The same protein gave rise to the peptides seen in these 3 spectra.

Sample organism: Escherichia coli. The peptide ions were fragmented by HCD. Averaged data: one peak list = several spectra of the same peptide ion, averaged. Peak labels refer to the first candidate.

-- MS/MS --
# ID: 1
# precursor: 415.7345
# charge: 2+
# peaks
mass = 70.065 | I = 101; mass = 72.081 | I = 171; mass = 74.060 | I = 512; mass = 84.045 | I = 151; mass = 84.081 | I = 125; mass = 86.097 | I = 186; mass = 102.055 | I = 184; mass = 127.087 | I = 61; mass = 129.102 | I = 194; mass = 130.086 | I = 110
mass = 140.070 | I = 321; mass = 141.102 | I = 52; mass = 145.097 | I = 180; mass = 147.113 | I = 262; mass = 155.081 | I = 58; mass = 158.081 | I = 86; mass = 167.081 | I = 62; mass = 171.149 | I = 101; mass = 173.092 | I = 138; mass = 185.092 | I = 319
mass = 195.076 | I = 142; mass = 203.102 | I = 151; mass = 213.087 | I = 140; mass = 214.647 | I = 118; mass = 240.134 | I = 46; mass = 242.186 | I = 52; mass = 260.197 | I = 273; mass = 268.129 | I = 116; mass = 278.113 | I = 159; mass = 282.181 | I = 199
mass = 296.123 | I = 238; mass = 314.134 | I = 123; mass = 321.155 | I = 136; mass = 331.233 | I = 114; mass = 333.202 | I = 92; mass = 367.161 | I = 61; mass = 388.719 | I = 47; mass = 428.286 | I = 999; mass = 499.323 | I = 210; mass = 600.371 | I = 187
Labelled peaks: 70.065: imm P, 74.060: imm T, 84.045: imm E-H2O, 84.081: imm K-NH3, 86.097: imm L/I, 102.055: a1, 129.102: y1-H2O, 130.086: y1-NH3, 145.097: int. TA-CO, 147.113: y1, 155.081: int. TA-H2O, 173.092: int. TA, 203.102: a2, 213.087: b2-H2O, 214.647: y4 2+, 240.134: int. APA, 242.186: y2-H2O, 260.197: y2, 282.181: int. PAL, 314.134: b3-H2O, 331.233: y3, 428.286: y4, 499.323: y5, 600.371: y6
Leading candidate: ETTAPALK [very high]

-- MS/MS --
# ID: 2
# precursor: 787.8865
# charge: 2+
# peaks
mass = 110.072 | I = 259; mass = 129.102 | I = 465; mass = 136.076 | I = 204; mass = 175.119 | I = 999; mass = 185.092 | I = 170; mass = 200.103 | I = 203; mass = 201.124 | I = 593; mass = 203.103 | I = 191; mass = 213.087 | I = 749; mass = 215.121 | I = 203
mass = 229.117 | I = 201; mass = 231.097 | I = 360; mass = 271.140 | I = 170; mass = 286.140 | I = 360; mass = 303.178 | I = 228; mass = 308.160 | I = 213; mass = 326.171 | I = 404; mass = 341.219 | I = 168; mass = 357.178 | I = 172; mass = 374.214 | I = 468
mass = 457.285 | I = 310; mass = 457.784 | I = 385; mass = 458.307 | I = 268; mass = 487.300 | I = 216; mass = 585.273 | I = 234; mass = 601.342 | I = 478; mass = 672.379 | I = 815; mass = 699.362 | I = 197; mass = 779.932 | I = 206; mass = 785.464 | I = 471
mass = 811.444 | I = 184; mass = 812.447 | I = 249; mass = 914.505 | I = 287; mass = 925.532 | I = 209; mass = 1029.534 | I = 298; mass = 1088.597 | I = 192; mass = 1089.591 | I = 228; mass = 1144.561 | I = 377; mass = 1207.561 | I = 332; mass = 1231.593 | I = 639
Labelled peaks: 175.119: y1, 200.103: int. AQ, 201.124: int. LS, 203.103: a2, 213.087: b2-H2O, 231.097: b2, 303.178: y2, 326.171: b3-H2O, 374.214: y3, 487.300: y4, 601.342: y5, 672.379: y6, 785.464: y7, 914.505: y8, 1029.534: y9, 1144.561: y10, 1231.593: y11
Leading candidate: ETLSDDELANLAQR [very high]

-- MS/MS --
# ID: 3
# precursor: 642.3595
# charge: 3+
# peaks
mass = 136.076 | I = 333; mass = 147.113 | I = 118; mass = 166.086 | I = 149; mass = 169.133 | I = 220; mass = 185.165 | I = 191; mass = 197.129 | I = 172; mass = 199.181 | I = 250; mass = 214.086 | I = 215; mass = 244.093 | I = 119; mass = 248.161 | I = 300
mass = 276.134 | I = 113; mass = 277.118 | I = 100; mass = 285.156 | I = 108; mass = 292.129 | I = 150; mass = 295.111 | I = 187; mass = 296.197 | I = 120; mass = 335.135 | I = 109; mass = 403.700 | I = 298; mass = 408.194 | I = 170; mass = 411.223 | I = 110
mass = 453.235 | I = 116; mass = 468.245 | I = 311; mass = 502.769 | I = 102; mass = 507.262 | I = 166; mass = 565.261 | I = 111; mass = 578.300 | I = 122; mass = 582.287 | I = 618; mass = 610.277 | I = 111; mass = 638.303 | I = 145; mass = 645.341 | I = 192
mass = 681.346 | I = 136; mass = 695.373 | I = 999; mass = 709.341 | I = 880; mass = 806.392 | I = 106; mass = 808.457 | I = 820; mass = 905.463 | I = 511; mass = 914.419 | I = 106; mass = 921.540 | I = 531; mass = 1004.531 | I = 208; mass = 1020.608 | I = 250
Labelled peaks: 136.076: imm Y, 147.113: y1, 169.133: int. PV-CO, 197.129: int. PV, 248.161: y2, 285.156: int. ING, 295.111: b2, 296.197: int. PVV, 335.135: int. NGY, 408.194: b3, 411.223: y3, 468.245: y4, 507.262: b4, 565.261: y5-NH3, 582.287: y5, 638.303: b5, 645.341: b6-CH4SO, 681.346: a6, 695.373: y6, 709.341: b6, 806.392: b7, 808.457: y7, 905.463: b8, 921.540: y8, 1004.531: b9, 1020.608: y9
Leading candidate: FM[Oxidation]LVMAPVVLLINGYTK [very high]

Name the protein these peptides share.
Magnesium-transporting ATPase, P-type 1 (mgtA, P0ABB8).

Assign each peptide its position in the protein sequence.
FMLVMAPVVLLINGYTK (295-311), ETTAPALK (549-556), ETLSDDELANLAQR (597-610).

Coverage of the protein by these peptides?
They cover 4% of the protein, 39 of its 898 residues.